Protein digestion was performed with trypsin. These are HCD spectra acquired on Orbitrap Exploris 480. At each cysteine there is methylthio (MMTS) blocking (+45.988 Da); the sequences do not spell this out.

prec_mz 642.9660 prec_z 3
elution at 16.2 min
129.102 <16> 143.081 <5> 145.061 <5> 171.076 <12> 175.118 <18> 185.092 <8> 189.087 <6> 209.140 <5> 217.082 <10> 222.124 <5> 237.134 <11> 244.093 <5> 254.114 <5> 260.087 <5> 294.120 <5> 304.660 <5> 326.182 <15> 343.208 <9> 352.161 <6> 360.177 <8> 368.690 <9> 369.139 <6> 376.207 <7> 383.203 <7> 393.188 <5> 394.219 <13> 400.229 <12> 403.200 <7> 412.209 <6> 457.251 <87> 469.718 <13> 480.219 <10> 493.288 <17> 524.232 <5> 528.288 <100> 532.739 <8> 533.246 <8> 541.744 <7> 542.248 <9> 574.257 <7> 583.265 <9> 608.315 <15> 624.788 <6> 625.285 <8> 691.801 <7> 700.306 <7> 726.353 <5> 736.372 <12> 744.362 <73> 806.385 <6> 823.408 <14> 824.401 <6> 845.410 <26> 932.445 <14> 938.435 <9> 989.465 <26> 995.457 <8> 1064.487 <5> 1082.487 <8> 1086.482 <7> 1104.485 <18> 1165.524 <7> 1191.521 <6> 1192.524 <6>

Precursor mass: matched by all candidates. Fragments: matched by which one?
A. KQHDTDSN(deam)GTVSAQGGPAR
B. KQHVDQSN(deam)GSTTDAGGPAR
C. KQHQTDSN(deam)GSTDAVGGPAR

B, which is KQHVDQSN(deam)GSTTDAGGPAR. Matched ions (b and y): 5 for A, 25 for B and 5 for C.

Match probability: 99%
Ion assignments: internal GS 145.061 | internal ST-H2O 171.076 | y1 175.118 | internal ST 189.087 | internal HV-CO 209.140 | internal TD 217.082 | internal HV 237.134 | internal DQ 244.093 | internal SN(deam)G 260.087 | b5^2+ 304.660 | y3-NH3 326.182 | y3 343.208 | internal HVD 352.161 | b6-NH3^2+ 360.177 | b6^2+ 368.690 | b3-H2O 376.207 | y4-NH3 383.203 | b3 394.219 | y4 400.229 | b7-H2O^2+ 403.200 | b7^2+ 412.209 | y5 457.251 | b8^2+ 469.718 | internal QHVD 480.219 | b4 493.288 | y6 528.288 | b10-H2O^2+ 532.739 | b10-H2O^2+ isotope 533.246 | b10^2+ 541.744 | b10^2+ isotope 542.248 | b11-H2O^2+ 583.265 | b5 608.315 | b13^2+ 700.306 | y8-H2O 726.353 | b6 736.372 | y8 744.362 | b7-NH3 806.385 | b7 823.408 | y9 845.410 | y10 932.445 | b8 938.435 | y11 989.465 | b9 995.457 | b10 1082.487 | y12-H2O 1086.482 | y12 1104.485 | b11-H2O 1165.524 | y13 1191.521 | y13 isotope 1192.524